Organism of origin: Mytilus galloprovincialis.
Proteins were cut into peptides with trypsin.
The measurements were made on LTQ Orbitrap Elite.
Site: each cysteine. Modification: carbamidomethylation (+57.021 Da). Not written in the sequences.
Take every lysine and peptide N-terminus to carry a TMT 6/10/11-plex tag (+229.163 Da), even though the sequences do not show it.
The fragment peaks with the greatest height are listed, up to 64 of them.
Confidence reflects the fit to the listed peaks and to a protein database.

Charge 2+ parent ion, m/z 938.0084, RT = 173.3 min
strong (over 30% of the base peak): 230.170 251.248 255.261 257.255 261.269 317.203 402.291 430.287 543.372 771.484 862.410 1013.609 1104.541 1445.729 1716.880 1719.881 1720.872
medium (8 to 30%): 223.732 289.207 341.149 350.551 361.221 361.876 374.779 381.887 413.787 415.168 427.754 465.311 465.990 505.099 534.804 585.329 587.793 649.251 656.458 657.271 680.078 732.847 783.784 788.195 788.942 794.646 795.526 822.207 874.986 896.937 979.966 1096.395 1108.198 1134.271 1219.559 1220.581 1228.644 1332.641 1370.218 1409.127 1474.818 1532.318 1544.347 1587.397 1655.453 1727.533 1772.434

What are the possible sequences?
SILIDLEPGTMDSVR
Chance of being right: 0.99

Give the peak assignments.
  361.22 y(3)
  862.41 y(8)
  1104.54 y(10)
  1219.56 y(11)
  1332.64 y(12)
  1445.73 y(13)
  317.20 b(1)
  430.29 b(2)
  543.37 b(3)
  656.46 b(4)
  771.48 b(5)
  1013.61 b(7)
  289.21 a(1)
  402.29 a(2)
  230.17 cleaved tag

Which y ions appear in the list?
y3, y8, y10, y11, y12 and y13.

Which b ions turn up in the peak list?
b1, b2, b3, b4, b5 and b7.

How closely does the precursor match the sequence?
The theoretical m/z is 938.0084, which gives an error of 0.0 ppm.